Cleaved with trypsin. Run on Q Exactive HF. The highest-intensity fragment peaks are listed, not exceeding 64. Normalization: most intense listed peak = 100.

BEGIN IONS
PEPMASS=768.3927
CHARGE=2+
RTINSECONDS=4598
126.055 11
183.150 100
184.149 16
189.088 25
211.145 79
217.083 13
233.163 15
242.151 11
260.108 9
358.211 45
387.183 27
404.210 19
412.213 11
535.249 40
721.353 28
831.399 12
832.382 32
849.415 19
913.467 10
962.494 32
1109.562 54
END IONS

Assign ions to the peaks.
y3 404.210, y4 535.249, y6 721.353, y7 849.415, y8 962.494, y9 1109.562, b2 217.083, y3-NH3 387.183, y7-H2O 831.399, y7-NH3 832.382, a2 189.088, internal PL-CO 183.150, internal PL 211.145, internal LQ 242.151, internal MQ 260.108, internal PLF 358.211

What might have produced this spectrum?
SEPLFLQSVMQEK
Match probability: 0.99
Could also be: none close

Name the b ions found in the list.
b2.

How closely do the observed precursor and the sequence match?
The error is +0.5 ppm, given a calculated m/z of 768.3923.

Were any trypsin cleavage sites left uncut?
No missed sites.